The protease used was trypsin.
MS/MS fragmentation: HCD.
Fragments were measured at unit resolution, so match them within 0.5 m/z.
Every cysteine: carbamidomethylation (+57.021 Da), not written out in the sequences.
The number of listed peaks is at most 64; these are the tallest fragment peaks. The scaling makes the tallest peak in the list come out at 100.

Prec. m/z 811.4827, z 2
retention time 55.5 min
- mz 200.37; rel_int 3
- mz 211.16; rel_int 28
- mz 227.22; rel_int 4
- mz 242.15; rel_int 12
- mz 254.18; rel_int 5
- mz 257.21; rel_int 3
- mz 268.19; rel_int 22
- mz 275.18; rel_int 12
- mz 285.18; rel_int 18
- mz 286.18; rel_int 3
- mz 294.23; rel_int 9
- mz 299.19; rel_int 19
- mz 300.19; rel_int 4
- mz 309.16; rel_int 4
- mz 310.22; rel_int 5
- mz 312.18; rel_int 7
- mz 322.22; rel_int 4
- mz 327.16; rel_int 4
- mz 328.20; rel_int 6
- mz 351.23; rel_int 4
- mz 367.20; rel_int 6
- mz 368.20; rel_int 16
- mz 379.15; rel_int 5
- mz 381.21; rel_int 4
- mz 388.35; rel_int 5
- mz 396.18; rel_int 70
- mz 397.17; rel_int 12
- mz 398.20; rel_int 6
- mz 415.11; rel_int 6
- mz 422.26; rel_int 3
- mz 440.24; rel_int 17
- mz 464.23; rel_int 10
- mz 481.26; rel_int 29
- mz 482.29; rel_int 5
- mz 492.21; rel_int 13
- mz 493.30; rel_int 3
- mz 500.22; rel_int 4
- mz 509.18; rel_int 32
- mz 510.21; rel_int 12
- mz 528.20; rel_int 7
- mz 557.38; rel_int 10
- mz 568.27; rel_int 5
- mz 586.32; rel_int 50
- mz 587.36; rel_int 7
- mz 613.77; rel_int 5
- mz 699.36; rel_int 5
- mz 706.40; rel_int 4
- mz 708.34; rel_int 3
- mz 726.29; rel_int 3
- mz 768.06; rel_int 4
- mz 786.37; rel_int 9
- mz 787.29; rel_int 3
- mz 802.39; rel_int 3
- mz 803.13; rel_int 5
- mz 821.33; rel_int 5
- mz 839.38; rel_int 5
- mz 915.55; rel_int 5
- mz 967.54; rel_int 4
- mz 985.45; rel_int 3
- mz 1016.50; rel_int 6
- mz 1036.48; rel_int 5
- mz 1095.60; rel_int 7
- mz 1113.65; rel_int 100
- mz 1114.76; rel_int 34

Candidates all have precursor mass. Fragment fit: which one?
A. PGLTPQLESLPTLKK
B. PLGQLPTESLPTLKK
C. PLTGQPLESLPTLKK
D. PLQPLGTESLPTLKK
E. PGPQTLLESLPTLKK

Option B, PLGQLPTESLPTLKK.

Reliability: almost certain
Labelled peaks: 275.18 y2+; 388.35 y3+; 586.32 y5+; 699.36 y6+; 786.37 y7+; 915.55 y8+; 1016.50 y9+; 1113.65 y10+; 557.38 y10++; 706.40 y13++; 211.16 b2+; 268.19 b3+; 396.18 b4+; 1036.48 b10+; 257.21 y2-H2O+; 568.27 y5-H2O+; 1095.60 y10-H2O+; 379.15 b4-NH3+; 492.21 b5-NH3+; 368.20 a4+; 481.26 a5+; 509.18 b5+ or y9++; 397.17 b4+ isotope; 493.30 b5-NH3+ isotope; 587.36 y5+ isotope; 787.29 y7+ isotope; 1114.76 y10+ isotope